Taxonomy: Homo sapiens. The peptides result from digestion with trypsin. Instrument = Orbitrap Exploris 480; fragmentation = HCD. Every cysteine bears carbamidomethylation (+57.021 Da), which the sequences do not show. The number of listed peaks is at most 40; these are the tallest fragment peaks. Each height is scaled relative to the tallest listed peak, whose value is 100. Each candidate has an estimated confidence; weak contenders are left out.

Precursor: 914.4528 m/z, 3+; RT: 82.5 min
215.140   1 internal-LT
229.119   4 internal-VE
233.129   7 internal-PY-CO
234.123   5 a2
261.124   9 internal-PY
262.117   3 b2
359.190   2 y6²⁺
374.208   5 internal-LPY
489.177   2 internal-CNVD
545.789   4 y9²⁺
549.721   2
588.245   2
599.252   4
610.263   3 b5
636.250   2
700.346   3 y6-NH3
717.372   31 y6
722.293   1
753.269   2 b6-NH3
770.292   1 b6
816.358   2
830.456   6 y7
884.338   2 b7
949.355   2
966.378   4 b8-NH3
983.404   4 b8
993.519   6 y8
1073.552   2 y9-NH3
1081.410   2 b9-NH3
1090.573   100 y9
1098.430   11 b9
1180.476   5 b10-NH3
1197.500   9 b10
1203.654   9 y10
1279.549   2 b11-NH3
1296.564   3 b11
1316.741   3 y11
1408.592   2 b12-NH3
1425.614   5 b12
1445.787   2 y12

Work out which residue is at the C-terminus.
It is arginine (R).

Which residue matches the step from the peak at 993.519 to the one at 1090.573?
The gap comes to 97.054. The residue that fits is proline (P), residue mass 97.053.

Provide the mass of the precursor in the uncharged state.
2740.337 Da, calculated as (m/z − 1.00728) × 3.

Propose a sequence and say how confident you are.
NFSNFCNVDVVEILPYLPCLTAR
Reliability: 0.99

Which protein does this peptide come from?
Mitochondrial antiviral-signaling protein (MAVS, Q7Z434), residues 15 to 37.